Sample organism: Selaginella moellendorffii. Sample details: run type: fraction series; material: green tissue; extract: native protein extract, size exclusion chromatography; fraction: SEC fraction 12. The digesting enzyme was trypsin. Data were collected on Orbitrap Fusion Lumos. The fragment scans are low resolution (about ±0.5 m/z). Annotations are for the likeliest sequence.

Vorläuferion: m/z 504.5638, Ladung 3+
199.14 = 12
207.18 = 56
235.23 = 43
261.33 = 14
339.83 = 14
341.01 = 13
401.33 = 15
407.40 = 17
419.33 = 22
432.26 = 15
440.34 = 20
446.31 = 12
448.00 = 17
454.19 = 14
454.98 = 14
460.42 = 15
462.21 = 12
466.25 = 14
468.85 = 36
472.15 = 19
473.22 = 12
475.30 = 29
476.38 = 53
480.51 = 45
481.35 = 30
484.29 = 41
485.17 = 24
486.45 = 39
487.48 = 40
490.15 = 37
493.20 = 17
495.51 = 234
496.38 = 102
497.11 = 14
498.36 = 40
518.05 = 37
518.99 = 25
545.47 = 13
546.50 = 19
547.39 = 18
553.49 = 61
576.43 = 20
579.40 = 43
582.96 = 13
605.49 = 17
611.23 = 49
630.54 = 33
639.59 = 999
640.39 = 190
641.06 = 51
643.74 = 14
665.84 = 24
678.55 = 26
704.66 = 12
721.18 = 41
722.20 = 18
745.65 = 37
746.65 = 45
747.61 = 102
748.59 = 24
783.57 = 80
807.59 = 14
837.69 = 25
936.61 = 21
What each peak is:
  476.38 y4
  518.05 y8(2+)
  553.49 y9(2+) +A
  639.59 y11(2+) +GD
  235.23 b2 +AY
  207.18 a2
Call: AYGDADKWEDSVR, near certain
Modifications: none
Chemical formula: C65H94N18O24
Theoretical neutral mass: 1510.6688 Da
Error: +0.5 ppm
Bonds covered: 4 of 12
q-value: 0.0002